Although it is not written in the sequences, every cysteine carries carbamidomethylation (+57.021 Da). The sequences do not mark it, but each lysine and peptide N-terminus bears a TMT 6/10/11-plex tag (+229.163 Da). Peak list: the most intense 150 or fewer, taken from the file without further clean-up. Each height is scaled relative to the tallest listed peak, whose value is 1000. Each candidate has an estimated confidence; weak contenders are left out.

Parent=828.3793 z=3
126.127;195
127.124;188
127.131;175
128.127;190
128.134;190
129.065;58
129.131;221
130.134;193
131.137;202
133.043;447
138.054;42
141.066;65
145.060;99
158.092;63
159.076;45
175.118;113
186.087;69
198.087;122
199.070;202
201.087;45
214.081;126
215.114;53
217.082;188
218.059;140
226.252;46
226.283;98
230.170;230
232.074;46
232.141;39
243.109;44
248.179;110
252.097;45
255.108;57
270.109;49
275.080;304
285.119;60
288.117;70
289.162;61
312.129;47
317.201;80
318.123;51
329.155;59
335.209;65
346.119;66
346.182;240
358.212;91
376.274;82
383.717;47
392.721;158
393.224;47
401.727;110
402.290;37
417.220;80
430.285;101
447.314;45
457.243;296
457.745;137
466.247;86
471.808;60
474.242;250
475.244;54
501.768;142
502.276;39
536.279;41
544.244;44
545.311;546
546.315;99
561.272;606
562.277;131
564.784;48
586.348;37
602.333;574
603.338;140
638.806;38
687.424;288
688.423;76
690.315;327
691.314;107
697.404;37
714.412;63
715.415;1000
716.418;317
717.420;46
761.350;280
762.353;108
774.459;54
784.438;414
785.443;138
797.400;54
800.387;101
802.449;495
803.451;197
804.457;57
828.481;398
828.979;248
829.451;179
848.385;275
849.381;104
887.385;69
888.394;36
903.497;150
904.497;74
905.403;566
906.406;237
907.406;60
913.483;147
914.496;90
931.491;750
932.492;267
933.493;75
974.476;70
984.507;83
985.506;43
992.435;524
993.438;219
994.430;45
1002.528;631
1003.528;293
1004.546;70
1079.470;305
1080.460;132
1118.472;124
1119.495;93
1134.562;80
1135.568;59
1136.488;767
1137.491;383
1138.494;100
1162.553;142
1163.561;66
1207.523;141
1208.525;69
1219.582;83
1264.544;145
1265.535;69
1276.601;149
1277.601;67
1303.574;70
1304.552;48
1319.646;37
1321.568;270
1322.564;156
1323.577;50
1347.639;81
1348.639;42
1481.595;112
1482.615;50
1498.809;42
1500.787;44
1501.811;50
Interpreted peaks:
- 175.118: y1+
- 232.141: y2+
- 289.162: y3+
- 346.182: y4+
- 417.220: y5+
- 474.242: y6+
- 561.272: y7+
- 690.315: y8+
- 761.350: y9+
- 848.385: y10+
- 905.403: y11+
- 992.435: y12+
- 1079.470: y13+
- 1136.488: y14+
- 1207.523: y15+
- 1264.544: y16+
- 1321.568: y17+
- 1481.595: y18+
- 317.201: b1+
- 430.285: b2+
- 545.311: b3+
- 602.333: b4+
- 715.415: b5+
- 802.449: b6+
- 931.491: b7+
- 1002.528: b8+
- 1162.553: b9+
- 1219.582: b10+
- 1276.601: b11+
- 1347.639: b12+
- 158.092: y1-NH3+
- 215.114: y2-NH3+
- 329.155: y4-NH3+
- 544.244: y7-NH3+
- 1118.472: y14-H2O+
- 1304.552: y17-NH3+
- 697.404: b5-H2O+
- 784.438: b6-H2O+
- 913.483: b7-H2O+
- 402.290: a2+
- 687.424: a5+
- 903.497: a7+
- 1134.562: a9+
- 1319.646: a12+
- 129.065: int. GA
- 141.066: int. SA-H2O
- 145.060: int. GS
- 159.076: int. SA
- 186.087: int. GGA
- 199.070: int. SE-H2O
- 201.087: int. EA
- 217.082: int. SE
- 218.059: int. CG
- 232.074: int. AC
- 243.109: int. GGAG
- 270.109: int. SEA-H2O
- 275.080: int. CGG
- 288.117: int. SEA
- 346.119: int. ACGG
- 133.043: immonium C(cam)
- 230.170: intact tag
- 126.127: reporter
- 127.124: reporter
- 127.131: reporter
- 128.127: reporter
- 128.134: reporter
- 129.131: reporter
- 130.134: reporter
- 131.137: reporter
- 475.244: y6+ isotope
- 546.315: b3+ isotope
- 562.277: y7+ isotope
- 603.338: b4+ isotope
- 688.423: a5+ isotope
- 691.314: y8+ isotope
- 716.418: b5+ isotope
- 717.420: b5+ 2nd isotope
- 762.353: y9+ isotope
- 785.443: b6-H2O+ isotope
- 803.451: b6+ isotope
- 804.457: b6+ 2nd isotope
- 849.381: y10+ isotope
- 904.497: a7+ isotope
- 906.406: y11+ isotope
- 907.406: y11+ 2nd isotope
- 932.492: b7+ isotope
- 933.493: b7+ 2nd isotope
- 993.438: y12+ isotope
- 1003.528: b8+ isotope
- 1135.568: a9+ isotope
- 1137.491: y14+ isotope
- 1138.494: y14+ 2nd isotope
- 1163.561: b9+ isotope
- 1208.525: y15+ isotope
- 1277.601: b11+ isotope
- 1322.564: y17+ isotope
- 1323.577: y17+ 2nd isotope
- 1348.639: b12+ isotope
Proposed sequence: SLDGLSEACGGAGSSGSAESGAGGGR - confident, 99%
Modifications: only the fixed ones | Monoisotopic mass: 2482.1193 Da | Error: -1.3 ppm | Bonds covered: 25 of 25 | Source protein: BLOC-1-related complex subunit 6 (BORCS6, Q96GS4) | Species: Homo sapiens | Residues whose order the peaks leave open: none

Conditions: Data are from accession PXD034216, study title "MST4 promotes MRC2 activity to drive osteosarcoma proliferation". The sample was obtained from Homo sapiens. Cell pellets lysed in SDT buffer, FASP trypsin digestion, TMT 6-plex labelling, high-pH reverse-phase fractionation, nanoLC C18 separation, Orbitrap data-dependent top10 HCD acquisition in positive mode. Sample conditions: strain: SaOS-2; material: osteosarcoma cells; tmt mix: MST4 overexpression and empty vector control, three replicates each. Proteolysis was carried out with trypsin. The mass spectrometer used was Orbitrap Fusion, with HCD as the fragmentation method.